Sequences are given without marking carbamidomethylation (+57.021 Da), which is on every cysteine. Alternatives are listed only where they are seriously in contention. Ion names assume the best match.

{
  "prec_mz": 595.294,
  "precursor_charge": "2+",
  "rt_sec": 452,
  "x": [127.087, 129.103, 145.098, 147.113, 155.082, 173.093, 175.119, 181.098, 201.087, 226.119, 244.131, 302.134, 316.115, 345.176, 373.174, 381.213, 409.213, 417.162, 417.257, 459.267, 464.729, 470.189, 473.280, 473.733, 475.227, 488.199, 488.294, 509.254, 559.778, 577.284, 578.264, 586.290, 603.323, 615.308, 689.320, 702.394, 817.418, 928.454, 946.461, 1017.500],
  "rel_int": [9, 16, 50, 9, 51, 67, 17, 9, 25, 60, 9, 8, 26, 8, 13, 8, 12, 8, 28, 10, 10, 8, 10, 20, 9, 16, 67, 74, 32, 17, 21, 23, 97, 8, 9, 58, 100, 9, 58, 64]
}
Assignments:
129.10	y1-H2O
145.10	a2
147.11	y1
155.08	b2-H2O
173.09	b2
201.09	internal AE
226.12	b3-H2O
244.13	b3
302.13	internal TAE
316.12	internal AED
345.18	a4
373.17	b4
409.21	y8²⁺
417.16	internal TAED
417.26	y4
464.73	y9-H2O²⁺
470.19	b5-H2O
473.73	y9²⁺
488.20	b5
488.29	y5
509.25	y10²⁺
559.78	y11²⁺
586.29	p-H2O²⁺
603.32	y6
702.39	y7
817.42	y8
928.45	y9-H2O
946.46	y9
1017.50	y10
What it could be:
1. ATAEDVDAGGRK: 99%
Modifications: none | Chemical formula: C47H80N16O20 | Theoretical neutral mass: 1188.5735 Da | Matched intensity: 89% | Organism: Danio rerio | Neutral mass: 1188.573 Da | Order not fixed by the main ion series: G9-R11

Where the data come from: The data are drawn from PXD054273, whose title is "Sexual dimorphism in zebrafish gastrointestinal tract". The origin of the sample is Danio rerio. Sample conditions: material: gastrointestinal tract. The peptides result from digestion with trypsin. Acquisition: HCD on Q Exactive HF.